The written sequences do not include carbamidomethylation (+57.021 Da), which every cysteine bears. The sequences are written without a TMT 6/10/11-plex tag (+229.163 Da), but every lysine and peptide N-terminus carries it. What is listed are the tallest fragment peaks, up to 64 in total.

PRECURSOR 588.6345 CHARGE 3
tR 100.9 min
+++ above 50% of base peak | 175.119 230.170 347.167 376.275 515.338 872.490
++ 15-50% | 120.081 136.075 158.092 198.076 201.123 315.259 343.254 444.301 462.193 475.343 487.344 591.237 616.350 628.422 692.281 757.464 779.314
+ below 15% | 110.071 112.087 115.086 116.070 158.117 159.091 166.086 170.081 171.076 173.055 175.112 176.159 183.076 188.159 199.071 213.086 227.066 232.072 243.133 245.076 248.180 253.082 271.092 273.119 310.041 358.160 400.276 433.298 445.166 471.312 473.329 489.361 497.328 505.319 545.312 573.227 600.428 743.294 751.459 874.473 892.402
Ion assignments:
175.119  y1 +R
347.167  y3 +GD
462.193  y4 +D
591.237  y5 +E
692.281  y6 +T
779.314  y7 +S
892.402  y8 +I
343.254  b1 +I
444.301  b2 +T
515.338  b3 +A
628.422  b4 +L
757.464  b5 +E
872.490  b6 +D
158.092  y1-NH3
273.119  y2-NH3
445.166  y4-NH3
573.227  y5-H2O
497.328  b3-H2O
315.259  a1
487.344  a3
600.428  a4
173.055  internal-DG
201.123  internal-IS
227.066  internal-ED-H2O
243.133  internal-LE
245.076  internal-ED
358.160  internal-LED
112.087  Imm-R-NH3
230.170  intact tag
Peptide matches:
1. ITALEDISTEDGDR (confidence 99%)
Mass error: +1.6 ppm
Matched intensity: 67%
Bond coverage: 12 of 13
Protein match: Centromere/kinetochore protein zw10 homolog (ZW10, O43264)
Species: Homo sapiens
Precursor neutral mass: 1762.882 Da
Residues whose order the peaks leave open: G12-D13

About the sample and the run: organism=Homo sapiens. Sample conditions: strain: KKU-100; material: biliary tract cancer cells; extract: whole proteome. Proteins were digested with trypsin. Note that the instrument was Q Exactive.